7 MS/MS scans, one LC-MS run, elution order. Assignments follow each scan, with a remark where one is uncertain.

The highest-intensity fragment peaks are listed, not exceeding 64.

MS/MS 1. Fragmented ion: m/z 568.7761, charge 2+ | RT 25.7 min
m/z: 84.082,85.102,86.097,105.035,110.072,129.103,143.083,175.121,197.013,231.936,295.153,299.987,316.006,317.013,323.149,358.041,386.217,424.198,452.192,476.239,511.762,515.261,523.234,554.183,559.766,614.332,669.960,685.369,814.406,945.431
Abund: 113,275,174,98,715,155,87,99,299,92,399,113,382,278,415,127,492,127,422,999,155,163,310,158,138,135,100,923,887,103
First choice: GGAHEAVEGPGR (99%)
Mods: none
Bond coverage: 8 of 11
Observed mass: 1135.538 Da
Annotation:
ion	m/z
y9++	476.239
y7+	685.369
y8+	814.406
immonium H	110.072
y4+	386.217
b5+	452.192
b4+	323.149
a4+	295.153
b6+	523.234
y5+	515.261
y10++	511.762
p-H2O++	559.766
y6+	614.332
a5+	424.198
y1+	175.121

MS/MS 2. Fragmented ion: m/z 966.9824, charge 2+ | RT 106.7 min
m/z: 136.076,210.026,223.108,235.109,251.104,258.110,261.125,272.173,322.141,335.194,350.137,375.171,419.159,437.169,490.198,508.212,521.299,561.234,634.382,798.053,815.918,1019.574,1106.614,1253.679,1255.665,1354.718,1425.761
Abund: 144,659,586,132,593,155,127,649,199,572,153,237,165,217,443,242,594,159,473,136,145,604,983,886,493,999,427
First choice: SYADAATFSGTNILSVTSK (99%)
Mods: none
Bond coverage: 11 of 18
Observed mass: 1931.950 Da
Annotation:
ion	m/z
y13+	1354.718
y11+	1106.614
y12+	1253.679
y10+	1019.574
y5+	521.299
b2+	251.104
a2+	223.108
y3+	335.194
y6+	634.382
b5-H2O+	490.198
y14+	1425.761
b5+	508.212
b4+	437.169
b3+	322.141
b4-H2O+	419.159
b6-H2O+	561.234
internal ADA	258.110
internal YAD	350.137
immonium Y	136.076
internal YA	235.109

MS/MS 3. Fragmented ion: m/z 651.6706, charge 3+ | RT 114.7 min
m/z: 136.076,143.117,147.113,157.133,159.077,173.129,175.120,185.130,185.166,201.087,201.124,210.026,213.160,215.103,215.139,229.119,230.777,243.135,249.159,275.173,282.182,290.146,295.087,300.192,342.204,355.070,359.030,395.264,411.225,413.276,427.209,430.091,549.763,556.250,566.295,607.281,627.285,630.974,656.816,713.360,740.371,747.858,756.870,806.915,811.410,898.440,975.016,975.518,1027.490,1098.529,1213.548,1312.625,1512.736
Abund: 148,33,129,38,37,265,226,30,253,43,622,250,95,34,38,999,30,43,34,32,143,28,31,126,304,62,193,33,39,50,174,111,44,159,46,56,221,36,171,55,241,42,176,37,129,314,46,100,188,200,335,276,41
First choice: VELVSIVDAESALAEHDR (99%)
Mods: none
Bond coverage: 16 of 17
Observed mass: 1951.990 Da
Annotation:
ion	m/z
b2+	229.119
a2+	201.124
y11+	1213.548
y8+	898.440
b3+	342.204
y12+	1312.625
internal LV-CO	185.166
y6+	740.371
y1+	175.120
y5+	627.285
y10+	1098.529
y9+	1027.490
y14++	756.870
y3+	427.209
y12++	656.816
y4+	556.250
internal LVS-H2O	282.182
y7+	811.410
internal LVS	300.192
internal LV	213.160
y11++	607.281
y13++	713.360
internal LVSI	413.276
y10++	549.763
internal AE	201.087
internal EL	243.135
y14-H2O++	747.858
y14+	1512.736
internal EL-CO	215.139
internal AL-CO	157.133
internal SA	159.077
internal VD	215.103
internal AL	185.130
y2+	290.146

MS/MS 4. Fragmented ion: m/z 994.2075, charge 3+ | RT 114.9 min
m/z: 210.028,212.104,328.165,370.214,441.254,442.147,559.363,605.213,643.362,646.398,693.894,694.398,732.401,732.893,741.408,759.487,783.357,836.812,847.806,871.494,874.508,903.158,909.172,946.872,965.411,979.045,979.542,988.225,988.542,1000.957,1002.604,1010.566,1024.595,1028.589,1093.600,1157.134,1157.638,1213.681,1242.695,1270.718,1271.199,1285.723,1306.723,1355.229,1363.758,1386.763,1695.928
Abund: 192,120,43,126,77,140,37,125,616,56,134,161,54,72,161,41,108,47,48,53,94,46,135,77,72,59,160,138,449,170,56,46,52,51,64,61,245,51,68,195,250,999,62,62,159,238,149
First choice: AAINAGGLKEVQQNSLTPGEKDLSALVTR (90%)
Mods: none
Bond coverage: 15 of 28
Observed mass: 2979.601 Da
Annotation:
ion	m/z
y12+	1285.723
y12++	643.362
p-NH3+++	988.542
y13+	1386.763
y24++	1270.718
b15++	741.408
y13++ isotope	694.398
b17+	1695.928
p-H2O+++	988.225
y26+++	909.172
y13++	693.894
b4+	370.214
y8+	874.508
b5+	441.254
b15-NH3++	732.893
y21++	1157.134
y18++	979.045
y9+	1002.604
y6+	646.398
b15-H2O++	732.401
b11+	1024.595
y19++	1028.589
y22++	1213.681
y7+	759.487
y5+	559.363

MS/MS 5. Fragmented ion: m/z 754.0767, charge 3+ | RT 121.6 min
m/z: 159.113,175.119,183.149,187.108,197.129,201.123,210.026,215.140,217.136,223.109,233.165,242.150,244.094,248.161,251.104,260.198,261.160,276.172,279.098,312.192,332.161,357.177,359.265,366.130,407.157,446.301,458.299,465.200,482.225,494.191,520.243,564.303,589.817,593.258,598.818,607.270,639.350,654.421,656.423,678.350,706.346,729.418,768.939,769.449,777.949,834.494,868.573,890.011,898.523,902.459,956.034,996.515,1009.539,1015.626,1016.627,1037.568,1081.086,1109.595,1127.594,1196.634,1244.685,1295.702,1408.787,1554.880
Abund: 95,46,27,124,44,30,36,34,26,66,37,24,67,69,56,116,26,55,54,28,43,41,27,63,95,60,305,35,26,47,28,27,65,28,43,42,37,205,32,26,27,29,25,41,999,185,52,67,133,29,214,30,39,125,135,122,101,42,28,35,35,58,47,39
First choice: VSYDQLPTAVDRVEGAISVLK (70%); or VSYDQLPTAVDRVEGALSVLK (30%)
Leucine and isoleucine cannot be told apart here.
Observed mass: 2259.208 Da
Annotation, assuming the first:
ion	m/z
y15++	777.949
y18++	956.034
y16++	834.494
y17++	898.523
b2+	187.108
y19++	1037.568
y2+	260.198
y20++	1081.086
internal YDQ	407.157
a2+	159.113
internal DQ	244.094
y17-NH3++	890.011
internal SY-CO	223.109
internal SYD	366.130
y4+	446.301
internal SY	251.104
internal YD	279.098
internal SYDQ	494.191
b3-H2O+	332.161
internal DQL	357.177
y15+	1554.880
b4+	465.200
y4-NH3++	215.140
internal IS	201.123
y14++	729.418
b5+	593.258
internal LPT	312.192
internal YDQL	520.243
b6+	706.346
y3+	359.265
a6+	678.350
y15-H2O++	768.939
internal QL	242.150

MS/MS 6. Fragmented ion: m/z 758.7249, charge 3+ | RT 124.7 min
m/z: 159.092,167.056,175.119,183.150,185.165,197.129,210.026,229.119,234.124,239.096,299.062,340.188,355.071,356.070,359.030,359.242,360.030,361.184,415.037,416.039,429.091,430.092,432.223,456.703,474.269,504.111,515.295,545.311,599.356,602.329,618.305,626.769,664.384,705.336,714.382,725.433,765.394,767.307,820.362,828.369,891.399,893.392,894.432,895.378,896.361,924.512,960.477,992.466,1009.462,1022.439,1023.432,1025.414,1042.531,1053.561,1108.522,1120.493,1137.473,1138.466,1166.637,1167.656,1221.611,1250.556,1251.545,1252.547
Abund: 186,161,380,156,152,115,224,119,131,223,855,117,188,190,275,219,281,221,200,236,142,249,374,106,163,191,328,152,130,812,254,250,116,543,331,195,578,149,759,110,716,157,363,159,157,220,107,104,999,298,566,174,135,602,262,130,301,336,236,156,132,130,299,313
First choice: SKGNVIDPIELVDEYGADALR (99%)
Mods: none
Bond coverage: 13 of 20
Observed mass: 2273.153 Da
Annotation:
ion	m/z
y9+	1009.462
y6+	602.329
b10+	1053.561
y7+	765.394
y1+	175.119
y8+	894.432
b7+	714.382
y10+	1108.522
b11+	1166.637
b9+	924.512
y3+	359.242
y4+	474.269
y5+	545.311
y11+	1221.611
b6+	599.356
y4-NH3++	229.119
internal PIE	340.188
Likely also present: MGYMHFGAQLDMADSWAGER [z=3] - y3+ 361.184, y4+ 432.223, y5+ 618.305, y6+ 705.336, b6+ 767.307, y7+ 820.362, y8+ 891.399, y9+ 1022.439, y10+ 1137.473, y11+ 1250.556

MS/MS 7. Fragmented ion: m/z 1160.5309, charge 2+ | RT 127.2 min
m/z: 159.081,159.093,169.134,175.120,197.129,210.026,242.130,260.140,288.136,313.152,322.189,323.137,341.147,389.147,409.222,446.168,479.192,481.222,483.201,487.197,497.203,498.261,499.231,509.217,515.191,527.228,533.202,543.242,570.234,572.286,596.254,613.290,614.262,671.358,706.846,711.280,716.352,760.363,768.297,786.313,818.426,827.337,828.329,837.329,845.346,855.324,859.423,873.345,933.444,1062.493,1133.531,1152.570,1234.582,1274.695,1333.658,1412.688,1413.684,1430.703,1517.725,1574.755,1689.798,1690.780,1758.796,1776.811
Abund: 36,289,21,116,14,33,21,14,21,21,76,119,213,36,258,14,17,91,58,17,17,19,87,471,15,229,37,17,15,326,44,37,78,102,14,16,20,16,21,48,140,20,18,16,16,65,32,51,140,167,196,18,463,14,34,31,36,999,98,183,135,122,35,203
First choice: QGATWSDGSPVTAEDFVYSFR (99%)
Mods: none
Bond coverage: 16 of 20
Observed mass: 2319.047 Da
Annotation:
ion	m/z
y12+	1430.703
y10+	1234.582
y4+	572.286
immonium W	159.093
y3+	409.222
b5-NH3+	527.228
b4-NH3+	341.147
y16+	1776.811
y9+	1133.531
y14+	1574.755
y8+	1062.493
y6+	818.426
y7+	933.444
y15+	1689.798
y1+	175.120
y5+	671.358
y13+	1517.725
b6-NH3+	614.262
y2+	322.189
b9-NH3+	873.345
b8-NH3+	786.313
internal PVTAED	613.290
internal WSD	389.147
y12-NH3+	1413.684
y16-H2O+	1758.796
y11+	1333.658
y12-H2O+	1412.688
internal PV-CO	169.134
internal TW	288.136
internal PVTAE	498.261
internal WSDG	446.168
internal PV	197.129
y12-H2O++	706.846
internal TW-CO	260.140

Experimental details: Protease used: trypsin. Acquired on Q Exactive.